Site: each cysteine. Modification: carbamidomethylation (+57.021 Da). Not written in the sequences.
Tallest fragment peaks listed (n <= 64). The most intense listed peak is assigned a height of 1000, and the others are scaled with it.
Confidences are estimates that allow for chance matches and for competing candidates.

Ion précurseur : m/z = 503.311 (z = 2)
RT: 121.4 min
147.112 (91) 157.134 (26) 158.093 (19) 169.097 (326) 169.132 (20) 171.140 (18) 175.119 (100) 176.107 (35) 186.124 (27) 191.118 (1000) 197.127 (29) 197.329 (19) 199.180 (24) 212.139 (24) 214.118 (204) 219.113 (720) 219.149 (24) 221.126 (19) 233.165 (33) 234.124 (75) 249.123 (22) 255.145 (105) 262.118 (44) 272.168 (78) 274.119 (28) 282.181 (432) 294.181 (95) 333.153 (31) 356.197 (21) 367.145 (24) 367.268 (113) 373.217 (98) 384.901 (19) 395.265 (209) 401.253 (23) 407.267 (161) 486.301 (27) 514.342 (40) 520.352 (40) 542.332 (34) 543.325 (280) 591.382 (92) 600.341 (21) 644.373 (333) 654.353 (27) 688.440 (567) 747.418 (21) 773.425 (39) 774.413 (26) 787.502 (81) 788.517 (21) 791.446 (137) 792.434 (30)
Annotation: 147.112 (y1 +K); 294.181 (y2 +F); 407.267 (y3 +L); 520.352 (y4 +I); 591.382 (y5 +A); 688.440 (y6 +P); 787.502 (y7 +V); 219.113 (b2 +AF); 191.118 (a2); 169.097 (int. PA); 169.132 (int. VP-CO); 197.127 (int. VP); 282.181 (int. PAI); 395.265 (int. PAIL); 542.332 (int. PAILF)
Sequence: AFVPAILFK
ID confidence: 99%
Elemental formula: C52H80N10O10
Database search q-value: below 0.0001
Protein match: Regulator of nonsense transcripts 2 (UPF2, Q9HAU5)
Residues: 476-484
Precursor neutral mass: 1004.607 Da
Stretches of unproven order: A1-F2

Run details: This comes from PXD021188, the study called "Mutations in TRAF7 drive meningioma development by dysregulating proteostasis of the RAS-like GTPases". Taxonomy: Homo sapiens. The proteins had been digested by trypsin. The measurements were made on Q Exactive HF.